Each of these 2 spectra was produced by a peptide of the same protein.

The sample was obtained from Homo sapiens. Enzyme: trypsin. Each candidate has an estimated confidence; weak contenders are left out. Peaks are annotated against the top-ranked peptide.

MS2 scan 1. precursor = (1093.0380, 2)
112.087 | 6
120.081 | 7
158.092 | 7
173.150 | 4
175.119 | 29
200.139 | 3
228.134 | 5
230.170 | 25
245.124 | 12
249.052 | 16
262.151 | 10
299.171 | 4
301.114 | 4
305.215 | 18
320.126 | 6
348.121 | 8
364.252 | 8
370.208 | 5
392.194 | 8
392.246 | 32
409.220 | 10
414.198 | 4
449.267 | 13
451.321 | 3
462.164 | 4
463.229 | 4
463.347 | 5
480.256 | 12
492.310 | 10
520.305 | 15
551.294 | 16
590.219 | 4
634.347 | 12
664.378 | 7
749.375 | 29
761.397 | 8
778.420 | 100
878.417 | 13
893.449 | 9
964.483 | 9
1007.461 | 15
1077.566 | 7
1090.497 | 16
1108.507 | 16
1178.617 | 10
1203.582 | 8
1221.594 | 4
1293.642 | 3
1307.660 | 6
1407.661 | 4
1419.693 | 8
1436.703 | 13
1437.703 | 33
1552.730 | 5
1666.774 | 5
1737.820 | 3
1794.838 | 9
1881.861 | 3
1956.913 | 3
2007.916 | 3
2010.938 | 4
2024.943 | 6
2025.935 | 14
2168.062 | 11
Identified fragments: y(1) +R (175.119) | y(2) +S (262.151) | y(3) +F (409.220) | y(4) +A (480.256) | y(5) +A (551.294) | y(6) +I (664.378) | y(7) +N (778.420) | y(8) +D (893.449) | y(9) +A (964.483) | y(10) +L (1077.566) | y(11) +T (1178.617) | y(12) +E (1307.660) | y(13) +E (1436.703) | b(1) +[TMTpro]-S (392.246) | b(2) +G (449.267) | b(3) +A (520.305) | b(4) +N (634.347) | b(5) +D (749.375) | b(6) +E (878.417) | b(7) +E (1007.461) | b(8) +T (1108.507) | b(9) +L (1221.594) | b(11) +AD (1407.661) | y(1)-NH3 (158.092) | y(2)-NH3 (245.124) | y(3)-NH3 (392.194) | y(4)-NH3 (463.229) | y(7)-NH3 (761.397) | b(8)-H2O (1090.497) | b(9)-H2O (1203.582) | a(1) (364.252) | a(3) (492.310) | internal NI-CO (200.139) | internal NI (228.134) | internal NIA (299.171) | internal AND (301.114) | internal NIAA (370.208) | internal LADN (414.198) | immonium R-NH3 (112.087) | immonium F (120.081) | tag ion (305.215)
Top hit: [TMTpro]-SGANDEETLADNIAAFSR, probability 99%

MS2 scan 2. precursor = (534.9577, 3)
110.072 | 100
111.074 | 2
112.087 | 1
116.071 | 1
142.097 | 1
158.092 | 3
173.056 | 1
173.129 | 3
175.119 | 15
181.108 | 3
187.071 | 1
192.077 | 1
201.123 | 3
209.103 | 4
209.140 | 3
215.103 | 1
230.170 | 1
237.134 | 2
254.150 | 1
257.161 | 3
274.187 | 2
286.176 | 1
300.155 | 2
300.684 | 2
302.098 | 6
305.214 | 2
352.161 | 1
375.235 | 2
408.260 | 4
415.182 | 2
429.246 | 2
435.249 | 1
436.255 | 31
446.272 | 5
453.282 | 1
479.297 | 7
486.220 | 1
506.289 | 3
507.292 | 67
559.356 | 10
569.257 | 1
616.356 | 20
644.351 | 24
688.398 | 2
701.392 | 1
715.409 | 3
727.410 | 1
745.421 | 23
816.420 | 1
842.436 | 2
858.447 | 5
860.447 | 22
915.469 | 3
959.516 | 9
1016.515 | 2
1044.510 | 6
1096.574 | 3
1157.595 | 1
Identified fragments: y(1) +R (175.119) | y(2) +V (274.187) | y(3) +T (375.235) | y(4) +A (446.272) | y(5) +L (559.356) | y(6) +E (688.398) | y(7) +G (745.421) | y(8) +D (860.447) | y(9) +V (959.516) | y(10) +H (1096.574) | b(1) +[TMTpro]-M (436.255) | b(2) +A (507.292) | b(3) +H (644.351) | b(5) +VD (858.447) | b(6) +G (915.469) | b(7) +E (1044.510) | b(8) +L (1157.595) | y(1)-NH3 (158.092) | y(2)-NH3 (257.161) | y(4)-NH3 (429.246) | y(7)-H2O (727.410) | y(8)-H2O (842.436) | a(1) (408.260) | a(2) (479.297) | a(3) (616.356) | a(7) (1016.515) | internal DG (173.056) | internal TV-CO (173.129) | internal AH-CO (181.108) | internal GE (187.071) | internal TV (201.123) | internal AH (209.103) | internal HV-CO (209.140) | internal VD (215.103) | internal HV (237.134) | internal LAT (286.176) | internal GEL (300.155) | internal DGE (302.098) | internal HVD (352.161) | internal DGEL (415.182) | immonium H (110.072) | immonium R-NH3 (112.087) | tag ion (305.214) | immonium H isotope (111.074)
Top hit: [TMTpro]-MAHVDGELATVR, probability 99%

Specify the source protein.
2-Hydroxyacid oxidase 1 (HAO1, Q9UJM8).

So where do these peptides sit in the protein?
SGANDEETLADNIAAFSR (29-46), MAHVDGELATVR (85-96).

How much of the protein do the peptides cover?
8% (30 of 370 residues).